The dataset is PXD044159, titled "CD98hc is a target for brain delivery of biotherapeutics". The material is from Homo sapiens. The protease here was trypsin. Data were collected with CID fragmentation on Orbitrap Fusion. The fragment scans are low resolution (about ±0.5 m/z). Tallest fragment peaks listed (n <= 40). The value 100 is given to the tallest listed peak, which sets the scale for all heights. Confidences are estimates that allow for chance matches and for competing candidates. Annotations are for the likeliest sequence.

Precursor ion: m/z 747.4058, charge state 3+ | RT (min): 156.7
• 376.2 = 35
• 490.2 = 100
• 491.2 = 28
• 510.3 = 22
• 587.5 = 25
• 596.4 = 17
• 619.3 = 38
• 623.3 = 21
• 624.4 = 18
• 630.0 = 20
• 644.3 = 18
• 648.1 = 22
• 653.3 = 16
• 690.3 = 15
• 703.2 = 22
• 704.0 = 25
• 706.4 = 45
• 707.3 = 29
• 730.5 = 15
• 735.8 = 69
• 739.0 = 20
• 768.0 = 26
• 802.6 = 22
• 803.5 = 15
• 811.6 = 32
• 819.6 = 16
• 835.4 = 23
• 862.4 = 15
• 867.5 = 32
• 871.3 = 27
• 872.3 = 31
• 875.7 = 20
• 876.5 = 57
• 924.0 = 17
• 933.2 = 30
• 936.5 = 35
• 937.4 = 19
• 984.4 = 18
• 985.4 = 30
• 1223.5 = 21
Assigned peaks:
- y1, 376.2
- y2, 490.2
- y3, 619.3
- y4, 706.4
- y5, 835.4
- y6, 936.5
- y10 2+, 690.3
- b7, 862.4
- b10 2+, 596.4
- b11 2+, 653.3
- b12 2+, 703.2
- b13 2+, 768.0
- b14 2+, 811.6
- b15 2+, 875.7
- b16 2+, 933.2
- b10-H2O 2+, 587.5
- b14-H2O 2+, 802.6
- b16-H2O 2+, 924.0
- b11-NH3 2+ or b11-H2O 2+, 644.3
- y2 iso1, 491.2
- y6 iso1, 937.4
Matches:
- IQHLEQLLESITESENK(tmt) (99%)
Modifications: a TMT 6/10/11-plex tag on K17 | Molecular formula: C94[13C]4H163N24[15N]O34 | Theoretical neutral mass: 2239.1899 Da | Error: +2.5 ppm | Share of listed intensity explained: 54% | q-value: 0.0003 | Protein match: Nesprin-2 (SYNE2, Q8WXH0) | Organism: Homo sapiens | Neutral mass: 2239.196 Da | Stretches of unproven order: I1-L7, L8-S10